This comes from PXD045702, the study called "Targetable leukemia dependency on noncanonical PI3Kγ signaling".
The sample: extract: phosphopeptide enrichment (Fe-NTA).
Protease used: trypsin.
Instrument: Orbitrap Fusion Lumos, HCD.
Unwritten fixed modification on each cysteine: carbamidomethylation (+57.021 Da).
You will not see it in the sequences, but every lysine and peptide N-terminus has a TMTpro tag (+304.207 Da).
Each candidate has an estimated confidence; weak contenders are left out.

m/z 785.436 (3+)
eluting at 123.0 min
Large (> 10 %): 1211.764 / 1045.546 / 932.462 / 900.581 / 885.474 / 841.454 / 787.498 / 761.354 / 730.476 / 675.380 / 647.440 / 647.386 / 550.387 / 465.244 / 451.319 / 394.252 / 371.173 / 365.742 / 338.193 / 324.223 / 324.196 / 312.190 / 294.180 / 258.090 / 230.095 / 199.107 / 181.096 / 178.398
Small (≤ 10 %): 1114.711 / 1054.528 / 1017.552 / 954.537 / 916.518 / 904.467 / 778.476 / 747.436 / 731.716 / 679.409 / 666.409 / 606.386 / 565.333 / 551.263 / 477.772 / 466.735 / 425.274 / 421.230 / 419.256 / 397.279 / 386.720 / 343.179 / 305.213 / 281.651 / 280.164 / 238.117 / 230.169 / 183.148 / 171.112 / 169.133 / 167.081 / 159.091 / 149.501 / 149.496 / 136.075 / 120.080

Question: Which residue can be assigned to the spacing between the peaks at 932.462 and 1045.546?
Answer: With a residue mass of 113.084, leucine or isoleucine (L/I) matches the gap of 113.084.

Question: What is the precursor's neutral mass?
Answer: The expression (m/z − 1.00728) × 3 evaluates to 2353.286 Da.

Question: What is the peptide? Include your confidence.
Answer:
  CPLPCIPTLIGT[Phospho]PVK (firm, 99%)

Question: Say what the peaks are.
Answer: 451.319 y1 +K, 550.387 y2 +V, 647.440 y3 +P, 324.223 y3^2, 885.474 y5 +GT[Phospho], 465.244 b1 +C, 675.380 b3 +PL, 932.462 b5 +PC, 1045.546 b6 +I, 730.476 y4-H3PO4, 365.742 y4-H3PO4^2, 787.498 y5-H3PO4, 394.252 y5-H3PO4^2, 900.581 y6-H3PO4, 1114.711 y8-H3PO4, 1211.764 y9-H3PO4, 606.386 y9-H3PO4^2, 647.386 a3, 904.467 a5, 1017.552 a6, 171.112 int IG, 181.096 int PT-H2O, 199.107 int PT, 230.095 int PC-CO, 258.090 int PC, 294.180 int IPT-H2O, 312.190 int IPT, 371.173 int LPC, 425.274 int IPTL, 305.213 intact tag

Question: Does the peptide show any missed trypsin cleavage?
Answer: None were missed.